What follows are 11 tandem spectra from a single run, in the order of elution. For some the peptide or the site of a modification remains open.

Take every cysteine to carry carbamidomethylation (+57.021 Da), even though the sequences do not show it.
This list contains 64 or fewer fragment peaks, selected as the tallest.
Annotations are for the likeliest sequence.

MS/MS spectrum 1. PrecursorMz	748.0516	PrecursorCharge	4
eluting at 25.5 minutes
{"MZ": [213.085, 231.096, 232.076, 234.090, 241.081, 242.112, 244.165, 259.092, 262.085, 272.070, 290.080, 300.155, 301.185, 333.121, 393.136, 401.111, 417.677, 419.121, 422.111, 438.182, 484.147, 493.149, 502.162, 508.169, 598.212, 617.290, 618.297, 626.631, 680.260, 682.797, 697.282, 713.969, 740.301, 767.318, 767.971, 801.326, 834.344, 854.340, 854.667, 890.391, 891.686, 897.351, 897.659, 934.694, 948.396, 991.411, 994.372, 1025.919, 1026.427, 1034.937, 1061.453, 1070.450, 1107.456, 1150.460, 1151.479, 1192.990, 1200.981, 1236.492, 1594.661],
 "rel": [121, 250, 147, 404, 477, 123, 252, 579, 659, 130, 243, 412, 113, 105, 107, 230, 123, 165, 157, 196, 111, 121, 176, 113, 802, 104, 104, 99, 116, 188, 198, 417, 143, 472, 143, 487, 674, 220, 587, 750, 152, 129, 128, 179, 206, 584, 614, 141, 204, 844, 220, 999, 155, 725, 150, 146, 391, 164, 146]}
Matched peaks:
mz,ion
438.182,y(3) +CMK
598.212,y(4) +C
697.282,y(5) +V
834.344,y(6) +H
417.677,y(6)++
994.372,y(7) +C
1107.456,y(8) +L
1236.492,y(9) +E
682.797,y(10)++ +K
740.301,y(11)++ +D
1594.661,y(12) +D
890.391,y(14)++ +GK
991.411,y(16)++ +SD
1034.937,y(17)++ +S
1070.450,y(18)++ +A
713.969,y(18)+++
1150.460,y(19)++ +C
767.318,y(19)+++
1200.981,y(20)++ +T
854.340,y(21)+++ +C
897.351,y(22)+++ +E
300.155,b(3) +GLE
680.260,y(5)-NH3
1025.919,y(17)-H2O++
1026.427,y(17)-NH3++
1061.453,y(18)-H2O++
231.096,int(EE-CO)
232.076,int(CA)
234.090,int(CT-CO)
241.081,int(EE-H2O)
259.092,int(EE)
262.085,int(CT)
272.070,int(EC-H2O)
290.080,int(EC)
333.121,int(TCA)
401.111,int(EEC-H2O)
419.121,int(EEC)
854.667,y(21)+++ iso1
Best match: GLEECTCASSDGKDDKELCHVCCMK
P(correct): 99%
Next best: -
Residues whose order the peaks leave open: G1-E3, S10-D11, G12-K13, C23-K25

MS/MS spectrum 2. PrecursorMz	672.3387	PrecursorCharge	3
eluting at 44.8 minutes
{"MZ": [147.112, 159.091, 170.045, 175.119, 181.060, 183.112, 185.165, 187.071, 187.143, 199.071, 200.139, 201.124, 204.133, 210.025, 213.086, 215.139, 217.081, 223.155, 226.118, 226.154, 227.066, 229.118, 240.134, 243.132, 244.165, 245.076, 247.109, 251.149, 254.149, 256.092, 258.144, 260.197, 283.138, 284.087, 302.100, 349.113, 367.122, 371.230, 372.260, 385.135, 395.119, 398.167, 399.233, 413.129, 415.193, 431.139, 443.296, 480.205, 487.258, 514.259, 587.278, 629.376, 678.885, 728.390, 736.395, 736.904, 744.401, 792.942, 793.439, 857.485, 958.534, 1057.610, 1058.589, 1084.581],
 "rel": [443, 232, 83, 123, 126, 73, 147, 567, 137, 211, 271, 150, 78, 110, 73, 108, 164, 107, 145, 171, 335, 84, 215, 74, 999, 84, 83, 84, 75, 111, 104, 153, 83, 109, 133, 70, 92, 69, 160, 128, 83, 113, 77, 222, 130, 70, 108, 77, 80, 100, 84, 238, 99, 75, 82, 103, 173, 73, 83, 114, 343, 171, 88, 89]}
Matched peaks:
mz,ion
147.112,y(1) +K
244.165,y(2) +P
372.260,y(3) +K
443.296,y(4) +A
629.376,y(5) +W
744.401,y(6) +D
857.485,y(7) +L
958.534,y(8) +T
1057.610,y(9) +V
678.885,y(12)++ +GNK
736.395,y(13)++ +D
792.942,y(14)++ +I
245.076,b(2) +ED
302.100,b(3) +G
431.139,b(4) +E
226.154,y(2)-H2O
227.066,b(2)-H2O
284.087,b(3)-H2O
413.129,b(4)-H2O
217.081,a(2)
183.112,int(VT-H2O)
187.071,int(GE)
187.143,int(TL-CO)
200.139,int(AK)
201.124,int(VT)
215.139,int(TL)
229.118,int(ID)
243.132,int(EI)
399.233,int(GNKV)
415.193,int(DGNK)
159.091,imm. W
736.904,y(13)++ iso1
793.439,y(14)++ iso1
Best match: EDGEIDGNKVTLDWAKPK
P(correct): 99%
Next best: -
Residues whose order the peaks leave open: E1-D2, G7-K9

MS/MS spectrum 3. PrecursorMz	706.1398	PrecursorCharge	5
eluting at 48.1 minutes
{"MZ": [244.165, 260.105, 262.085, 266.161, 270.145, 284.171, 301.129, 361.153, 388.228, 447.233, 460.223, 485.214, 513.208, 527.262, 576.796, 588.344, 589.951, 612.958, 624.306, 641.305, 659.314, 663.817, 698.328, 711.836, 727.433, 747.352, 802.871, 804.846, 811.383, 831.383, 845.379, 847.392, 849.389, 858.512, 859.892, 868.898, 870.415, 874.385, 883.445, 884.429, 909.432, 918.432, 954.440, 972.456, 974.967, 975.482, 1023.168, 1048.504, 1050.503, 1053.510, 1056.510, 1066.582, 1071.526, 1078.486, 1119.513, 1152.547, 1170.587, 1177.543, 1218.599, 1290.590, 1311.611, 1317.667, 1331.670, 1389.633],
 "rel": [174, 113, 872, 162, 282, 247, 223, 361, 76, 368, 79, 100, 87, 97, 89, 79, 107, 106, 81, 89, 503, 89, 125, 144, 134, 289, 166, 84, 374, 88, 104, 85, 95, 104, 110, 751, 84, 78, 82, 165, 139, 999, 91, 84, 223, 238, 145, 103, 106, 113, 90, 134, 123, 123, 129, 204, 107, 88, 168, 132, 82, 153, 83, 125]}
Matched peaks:
mz,ion
284.171,y(2) +HK
447.233,y(3) +Y
659.314,y(5) +PD
711.836,y(11)++
747.352,y(12)++ +A
811.383,y(13)++ +Q
868.898,y(14)++ +D
918.432,y(15)++ +V
974.967,y(16)++ +I
1048.504,y(17)++ +F
1023.168,y(26)+++
262.085,b(2) +TC
361.153,b(3) +V
460.223,b(4) +V
847.392,b(7) +CAR
870.415,b(23)+++
266.161,y(2)-H2O
641.305,y(5)-H2O
802.871,y(13)-NH3++
859.892,y(14)-H2O++
909.432,y(15)-H2O++
663.817,b(12)-H2O++
260.105,int(CV)
301.129,int(YH)
513.208,int(PDYH)
Best match: TCVVCARPLEGTSFIVDQANRPHCVPDYHK
P(correct): 99%
Next best: -
Residues whose order the peaks leave open: T1-C2, C5-R7, P8-S13, N20-H23, C24-V25, P26-D27, H29-K30

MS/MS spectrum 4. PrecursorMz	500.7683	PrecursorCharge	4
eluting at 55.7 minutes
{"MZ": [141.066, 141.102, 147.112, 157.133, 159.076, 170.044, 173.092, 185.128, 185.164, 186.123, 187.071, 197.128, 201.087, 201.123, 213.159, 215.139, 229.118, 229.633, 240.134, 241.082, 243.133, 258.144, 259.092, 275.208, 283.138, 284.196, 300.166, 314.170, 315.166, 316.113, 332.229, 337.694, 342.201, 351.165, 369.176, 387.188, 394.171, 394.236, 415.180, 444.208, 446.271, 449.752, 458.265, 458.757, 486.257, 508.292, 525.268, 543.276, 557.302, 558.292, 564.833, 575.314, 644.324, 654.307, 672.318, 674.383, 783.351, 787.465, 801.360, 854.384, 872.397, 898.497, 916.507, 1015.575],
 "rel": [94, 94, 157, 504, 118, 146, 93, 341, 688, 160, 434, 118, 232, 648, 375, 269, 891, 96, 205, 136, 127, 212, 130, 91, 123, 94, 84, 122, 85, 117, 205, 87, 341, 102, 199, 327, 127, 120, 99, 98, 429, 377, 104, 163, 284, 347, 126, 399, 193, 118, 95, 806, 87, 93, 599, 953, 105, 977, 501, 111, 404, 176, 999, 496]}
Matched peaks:
mz,ion
147.112,y(1) +K
275.208,y(2) +K
332.229,y(3) +G
446.271,y(4) +N
575.314,y(5) +E
674.383,y(6) +V
337.694,y(6)++
787.465,y(7) +L
394.236,y(7)++
916.507,y(8) +E
458.757,y(8)++
1015.575,y(9) +V
508.292,y(9)++
564.833,y(10)++ +I
258.144,b(2) +KE
387.188,b(3) +E
486.257,b(4) +V
543.276,b(5) +G
672.318,b(6) +E
801.360,b(7) +E
872.397,b(8) +A
557.302,y(5)-H2O
558.292,y(5)-NH3
898.497,y(8)-H2O
449.752,y(8)-H2O++
240.134,b(2)-H2O
369.176,b(3)-H2O
525.268,b(5)-H2O
654.307,b(6)-H2O
783.351,b(7)-H2O
854.384,b(8)-H2O
644.324,a(6)
157.133,int(AI-CO)
159.076,int(GE-CO)
173.092,int(EA-CO)
185.128,int(AI)
185.164,int(IV-CO)
186.123,int(GK)
187.071,int(GE)
201.087,int(EA)
201.123,int(EV-CO)
213.159,int(IV)
215.139,int(EL-CO)
229.118,int(EV)
241.082,int(EE-H2O)
243.133,int(EL)
259.092,int(EE)
284.196,int(AIV)
300.166,int(NGK)
314.170,int(EAI)
316.113,int(GEE)
342.201,int(IVE)
415.180,int(EEVG)
Best match: KEEVGEEAIVELVENGKK
P(correct): 99%
Next best: -
Residues whose order the peaks leave open: K1-E2

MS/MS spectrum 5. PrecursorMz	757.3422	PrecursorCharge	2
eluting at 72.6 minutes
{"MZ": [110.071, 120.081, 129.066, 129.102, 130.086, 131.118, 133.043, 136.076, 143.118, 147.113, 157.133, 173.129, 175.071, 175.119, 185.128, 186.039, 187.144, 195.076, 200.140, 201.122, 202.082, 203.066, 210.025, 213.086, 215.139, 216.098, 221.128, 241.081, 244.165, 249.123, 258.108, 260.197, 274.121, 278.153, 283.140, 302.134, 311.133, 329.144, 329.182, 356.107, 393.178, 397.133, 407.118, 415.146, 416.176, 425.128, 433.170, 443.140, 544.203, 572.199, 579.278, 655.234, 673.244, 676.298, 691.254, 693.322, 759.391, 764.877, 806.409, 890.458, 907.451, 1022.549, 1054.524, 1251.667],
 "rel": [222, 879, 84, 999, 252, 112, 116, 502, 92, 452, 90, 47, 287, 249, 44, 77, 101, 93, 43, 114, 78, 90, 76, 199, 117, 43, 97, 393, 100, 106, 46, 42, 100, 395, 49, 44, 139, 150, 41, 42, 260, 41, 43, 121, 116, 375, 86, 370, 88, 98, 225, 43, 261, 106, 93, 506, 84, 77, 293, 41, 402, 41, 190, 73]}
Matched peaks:
mz,ion
147.113,y(1) +K
278.153,y(2) +M
393.178,y(3) +D
579.278,y(5) +SV
693.322,y(6) +N
806.409,y(7) +I
907.451,y(8) +T
1054.524,y(9) +F
258.108,b(2) +QE
129.102,y(1)-H2O
130.086,y(1)-NH3
676.298,y(6)-NH3
241.081,b(2)-NH3
356.107,b(3)-NH3
443.140,b(4)-NH3
691.254,b(6)-NH3
175.071,int(N[+0.9840]S-CO)
187.144,int(TI-CO)
202.082,int(NS)
203.066,int(N[+0.9840]S)
215.139,int(TI)
221.128,int(FT-CO)
249.123,int(FT)
302.134,int(SVD)
329.182,int(TIN)
416.176,int(NSVD)
120.081,imm. F
Best match: QEN[+0.9840]SFTINSVDMK
P(correct): 99%
Next best: -
Residues whose order the peaks leave open: Q1-E2, N3-S4, S9-V10

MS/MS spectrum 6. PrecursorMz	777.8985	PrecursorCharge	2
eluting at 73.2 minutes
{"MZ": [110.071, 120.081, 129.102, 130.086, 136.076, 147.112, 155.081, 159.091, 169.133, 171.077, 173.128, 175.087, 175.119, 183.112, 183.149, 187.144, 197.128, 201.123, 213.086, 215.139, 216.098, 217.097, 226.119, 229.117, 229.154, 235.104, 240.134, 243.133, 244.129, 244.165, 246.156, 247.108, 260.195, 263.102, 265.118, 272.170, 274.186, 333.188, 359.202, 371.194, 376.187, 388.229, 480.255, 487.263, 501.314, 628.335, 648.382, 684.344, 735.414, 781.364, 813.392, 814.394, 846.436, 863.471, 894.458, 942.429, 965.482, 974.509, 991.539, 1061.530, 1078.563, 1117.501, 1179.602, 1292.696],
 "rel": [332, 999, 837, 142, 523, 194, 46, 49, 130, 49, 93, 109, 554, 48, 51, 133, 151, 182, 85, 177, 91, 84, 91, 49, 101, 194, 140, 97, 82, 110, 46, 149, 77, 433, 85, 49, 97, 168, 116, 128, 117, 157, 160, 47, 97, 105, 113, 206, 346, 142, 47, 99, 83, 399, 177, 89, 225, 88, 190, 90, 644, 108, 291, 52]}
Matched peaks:
mz,ion
175.119,y(1) +R
274.186,y(2) +V
388.229,y(3) +N
501.314,y(4) +L
648.382,y(5) +F
735.414,y(6) +S
863.471,y(7) +Q
991.539,y(8) +Q
1078.563,y(9) +S
1179.602,y(10) +T
1292.696,y(11) +L
263.102,b(2) +FD
376.187,b(3) +L
359.202,y(6)-H2O++
974.509,y(8)-NH3
487.263,y(8)-H2O++
1061.530,y(9)-NH3
235.104,a(2)
187.144,int(LT-CO)
197.128,int(LT-H2O)
201.123,int(DL-CO)
215.139,int(LT)
216.098,int(SQ)
229.117,int(DL)
120.081,imm. F
Best match: FDLTSQQSFLNVR
P(correct): 99%
Next best: -
Residues whose order the peaks leave open: F1-D2

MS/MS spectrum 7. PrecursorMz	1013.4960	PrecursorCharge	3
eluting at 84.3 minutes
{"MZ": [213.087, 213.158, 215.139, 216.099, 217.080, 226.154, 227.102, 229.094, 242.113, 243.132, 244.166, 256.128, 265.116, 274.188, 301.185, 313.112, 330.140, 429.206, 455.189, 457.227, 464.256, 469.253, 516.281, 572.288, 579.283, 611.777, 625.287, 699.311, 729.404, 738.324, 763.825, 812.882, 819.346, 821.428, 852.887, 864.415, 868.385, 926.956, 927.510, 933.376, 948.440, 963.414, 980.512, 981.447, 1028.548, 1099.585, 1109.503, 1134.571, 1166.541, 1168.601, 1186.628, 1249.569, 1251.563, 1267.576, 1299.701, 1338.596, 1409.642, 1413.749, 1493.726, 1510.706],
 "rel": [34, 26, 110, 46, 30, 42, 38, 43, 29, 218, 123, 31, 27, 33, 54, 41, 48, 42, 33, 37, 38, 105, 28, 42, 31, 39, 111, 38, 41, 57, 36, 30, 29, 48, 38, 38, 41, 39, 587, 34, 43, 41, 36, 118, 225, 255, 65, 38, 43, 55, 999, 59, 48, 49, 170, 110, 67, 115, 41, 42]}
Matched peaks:
mz,ion
469.253,y(3) +FFR
729.404,y(5) +FL
927.510,y(7) +PT
464.256,y(7)++
1028.548,y(8) +T
1099.585,y(9) +A
1186.628,y(10) +S
1299.701,y(11) +I
1413.749,y(12) +N
243.132,b(2) +LE
457.227,b(4) +VD
821.428,b(7) +VHQ
981.447,b(8) +C
1109.503,b(9) +Q
1166.541,b(10) +G
1267.576,b(11) +T
1338.596,b(12) +A
1409.642,b(13) +A
1510.706,b(14) +T
812.882,b(15)++ +N
1168.601,y(10)-H2O
1249.569,b(11)-H2O
625.287,b(11)-H2O++
215.139,a(2)
216.099,int(TN)
229.094,int(NN)
330.140,int(TNN)
429.206,int(NNIS)
Best match: LEVDVHQCQGTAATNNISATPTFLFFR at M+1
P(correct): 80%
Next best: LEVDVHQCQGTAATN[+0.9840]NISATPTFLFFR - 10%

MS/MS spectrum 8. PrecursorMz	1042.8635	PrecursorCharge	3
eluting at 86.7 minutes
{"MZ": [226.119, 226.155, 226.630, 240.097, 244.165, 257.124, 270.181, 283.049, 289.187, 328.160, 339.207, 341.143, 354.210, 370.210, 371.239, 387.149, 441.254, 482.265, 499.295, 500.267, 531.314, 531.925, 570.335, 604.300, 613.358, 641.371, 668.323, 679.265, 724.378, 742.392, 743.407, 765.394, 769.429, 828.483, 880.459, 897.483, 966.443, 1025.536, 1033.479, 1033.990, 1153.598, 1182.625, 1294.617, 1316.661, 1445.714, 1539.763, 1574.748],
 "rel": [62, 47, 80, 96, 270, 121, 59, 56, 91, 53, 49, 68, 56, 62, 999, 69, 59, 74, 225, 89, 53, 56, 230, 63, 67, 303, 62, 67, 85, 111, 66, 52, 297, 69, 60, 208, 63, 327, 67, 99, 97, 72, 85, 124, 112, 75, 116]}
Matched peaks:
mz,ion
371.239,y(3) +PVR
499.295,y(4) +Q
570.335,y(5) +A
641.371,y(6) +A
769.429,y(7) +Q
897.483,y(8) +Q
1025.536,y(9) +Q
1153.598,y(10) +Q
1316.661,y(11) +Y
1445.714,y(12) +E
1574.748,y(13) +E
500.267,b(5)
613.358,b(6) +L
742.392,b(7) +E
1182.625,b(11)
354.210,y(3)-NH3
880.459,y(8)-NH3
482.265,b(5)-H2O
724.378,b(7)-H2O
226.119,int(QP)
257.124,int(QQ)
328.160,int(AQQ)
387.149,int(QEE)
Best match: LGLTDLELAQQLQQEEYQQQQAAQPVR at M+1
P(correct): 80%
Next best: something unlisted - 20%

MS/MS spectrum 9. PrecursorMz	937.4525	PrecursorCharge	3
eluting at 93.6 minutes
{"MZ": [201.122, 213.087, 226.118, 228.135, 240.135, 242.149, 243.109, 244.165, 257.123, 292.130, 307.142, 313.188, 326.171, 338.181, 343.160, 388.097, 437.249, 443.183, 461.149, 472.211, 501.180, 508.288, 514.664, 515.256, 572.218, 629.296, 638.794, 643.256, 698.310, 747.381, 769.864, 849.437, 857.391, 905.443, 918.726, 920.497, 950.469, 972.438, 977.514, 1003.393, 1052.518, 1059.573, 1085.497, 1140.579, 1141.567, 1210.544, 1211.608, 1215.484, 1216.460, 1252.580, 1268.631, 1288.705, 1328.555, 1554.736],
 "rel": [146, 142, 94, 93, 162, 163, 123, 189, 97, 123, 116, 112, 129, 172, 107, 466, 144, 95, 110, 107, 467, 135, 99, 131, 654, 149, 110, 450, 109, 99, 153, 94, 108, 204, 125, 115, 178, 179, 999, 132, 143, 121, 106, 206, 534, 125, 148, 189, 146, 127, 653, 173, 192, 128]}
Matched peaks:
mz,ion
338.181,y(2) +YR
437.249,y(3) +V
508.288,y(4) +A
920.497,y(8)
977.514,y(9) +G
1140.579,y(10) +Y
1211.608,y(11) +A
1268.631,y(12) +G
228.135,int(VGA)
243.109,int(GAN)
292.130,int(GAY)
326.171,int(PDL)
Best match: [+42.0106]-AVDIDDNGYPDLIVGAYGANQVAVYR
P(correct): 90%
Next best: -
Residues whose order the peaks leave open: A1-V14, A19-V22, Y25-R26

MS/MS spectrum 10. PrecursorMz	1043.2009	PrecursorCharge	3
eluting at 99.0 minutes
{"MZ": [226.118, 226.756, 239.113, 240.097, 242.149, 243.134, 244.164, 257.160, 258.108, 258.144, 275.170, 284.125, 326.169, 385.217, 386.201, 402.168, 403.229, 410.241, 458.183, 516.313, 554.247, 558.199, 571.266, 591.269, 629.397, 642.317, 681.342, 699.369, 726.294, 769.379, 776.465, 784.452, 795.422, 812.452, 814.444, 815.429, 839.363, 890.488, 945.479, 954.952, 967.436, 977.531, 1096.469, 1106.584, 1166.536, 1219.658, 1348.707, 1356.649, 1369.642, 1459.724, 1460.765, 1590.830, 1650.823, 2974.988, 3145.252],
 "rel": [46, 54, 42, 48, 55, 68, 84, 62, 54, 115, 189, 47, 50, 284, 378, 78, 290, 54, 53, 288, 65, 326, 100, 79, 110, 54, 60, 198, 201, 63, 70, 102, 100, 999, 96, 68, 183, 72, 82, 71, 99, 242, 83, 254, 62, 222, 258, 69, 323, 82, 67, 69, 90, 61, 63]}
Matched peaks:
mz,ion
275.170,y(2) +QK
403.229,y(3) +Q
516.313,y(4) +I
629.397,y(5) +L
776.465,y(6) +F
977.531,y(8) +SN
1106.584,y(9) +E
1219.658,y(10) +L
1348.707,y(11) +E
795.422,y(13)++ +LQ
699.369,b(6)
812.452,b(7) +L
1369.642,b(12)
769.379,b(14)++ +PA
1650.823,b(15) +L
257.160,y(2)-H2O
258.144,y(2)-NH3
385.217,y(3)-H2O
386.201,y(3)-NH3
1459.724,y(12)-NH3
784.452,a(7)
240.097,int(QE-H2O)
242.149,int(LQ)
243.134,int(EL)
258.108,int(QE)
284.125,int(DPA)
410.241,int(PALQ)
558.199,int(PSEED)
Best match: KLDDNLLPSEEDPALQELESNFLIQQK at M+1
P(correct): 60%
Next best: KLDDNLLPSEEDPALQ[+0.9840]ELESNFLIQQK - 30%

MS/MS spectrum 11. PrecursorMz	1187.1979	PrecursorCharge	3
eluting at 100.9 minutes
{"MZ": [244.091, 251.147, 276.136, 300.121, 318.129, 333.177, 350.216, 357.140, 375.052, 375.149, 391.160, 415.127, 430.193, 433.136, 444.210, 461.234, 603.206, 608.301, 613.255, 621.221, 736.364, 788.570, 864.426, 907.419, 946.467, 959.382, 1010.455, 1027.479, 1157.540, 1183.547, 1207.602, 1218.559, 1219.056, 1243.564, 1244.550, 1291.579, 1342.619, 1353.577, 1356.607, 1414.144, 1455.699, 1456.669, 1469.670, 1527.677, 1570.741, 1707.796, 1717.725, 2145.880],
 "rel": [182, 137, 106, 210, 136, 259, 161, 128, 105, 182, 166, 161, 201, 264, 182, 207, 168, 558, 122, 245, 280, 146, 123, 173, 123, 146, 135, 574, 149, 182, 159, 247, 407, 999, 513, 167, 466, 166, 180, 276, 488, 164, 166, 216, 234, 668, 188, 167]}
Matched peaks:
mz,ion
333.177,y(3) +DAK
461.234,y(4) +Q
608.301,y(5) +F
736.364,y(6) +Q
864.426,y(7) +Q
1027.479,y(8) +Y
1243.564,y(10) +SE
1342.619,y(11) +V
1455.699,y(12) +L
1570.741,y(13) +D
1707.796,y(14) +H
1291.579,y(22)++
1469.670,y(25)++ +INE
318.129,b(3) +TSE
375.149,b(4) +G
621.221,b(6) +MD
444.210,y(4)-NH3
1010.455,y(8)-NH3
300.121,b(3)-H2O
357.140,b(4)-H2O
603.206,b(6)-H2O
959.382,b(9)-H2O
244.091,int(NE)
251.147,int(IH)
276.136,int(QF)
391.160,int(NEF)
433.136,int(EGMD)
Best match: TSEGMDINEFGEAENNIHDLVSEYQQFQDAK at M+1
P(correct): 40%
Next best: TSEGMDINEFGEAEN[+0.9840]NIHDLVSEYQQFQDAK - 30%; TSEGMDINEFGEAENN[+0.9840]IHDLVSEYQQFQDAK - 20%

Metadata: The biological material was derived from Homo sapiens. Sample details: clinical group: rheumatoid arthritis; material: CD8+ T cells; method: LC-MS/MS Q Exactive. Precursors were fragmented using HCD.